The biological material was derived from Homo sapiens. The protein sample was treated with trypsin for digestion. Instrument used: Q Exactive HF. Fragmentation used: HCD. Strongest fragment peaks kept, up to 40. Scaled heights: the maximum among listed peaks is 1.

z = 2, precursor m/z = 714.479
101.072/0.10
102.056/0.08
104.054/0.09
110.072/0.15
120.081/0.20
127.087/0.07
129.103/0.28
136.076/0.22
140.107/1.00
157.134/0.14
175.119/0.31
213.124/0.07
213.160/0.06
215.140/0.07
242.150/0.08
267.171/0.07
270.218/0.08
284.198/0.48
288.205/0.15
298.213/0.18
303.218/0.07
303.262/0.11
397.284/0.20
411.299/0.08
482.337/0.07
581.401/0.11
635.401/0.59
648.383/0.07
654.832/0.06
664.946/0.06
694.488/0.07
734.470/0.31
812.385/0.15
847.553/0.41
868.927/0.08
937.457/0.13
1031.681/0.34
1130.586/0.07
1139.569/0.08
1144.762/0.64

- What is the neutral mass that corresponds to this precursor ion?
  Take the m/z, subtract 1.00728, multiply what remains by 2, and you get 1426.943 Da.

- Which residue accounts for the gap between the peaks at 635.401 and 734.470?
  Gap of 99.069 observed, consistent with residue mass 99.068 for valine (V).

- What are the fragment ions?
  - 175.12: y1
- 288.21: y2
- 635.40: y5
- 734.47: y6
- 847.55: y7
- 1031.68: y8
- 1144.76: y9
- 664.95: y10^2+
- 284.20: b2
- 397.28: b3
- 581.40: b4
- 694.49: b5
- 267.17: b2-NH3
- 213.16: internal-IV
- 270.22: internal-K[+56.0262]L-CO
- 298.21: internal-K[+56.0262]L
- 411.30: internal-LK[+56.0262]I
- 482.34: internal-K[+56.0262]LK[+56.0262]
- 110.07: Imm-H

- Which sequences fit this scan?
  1. VK[+56.0262]LK[+56.0262]IVPHLLR (90%)

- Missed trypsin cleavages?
  No, none.

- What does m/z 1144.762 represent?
  The ion observed at m/z 1144.762 is y9. It represents the last 9 residues (LKIVPHLLR), charge 1+.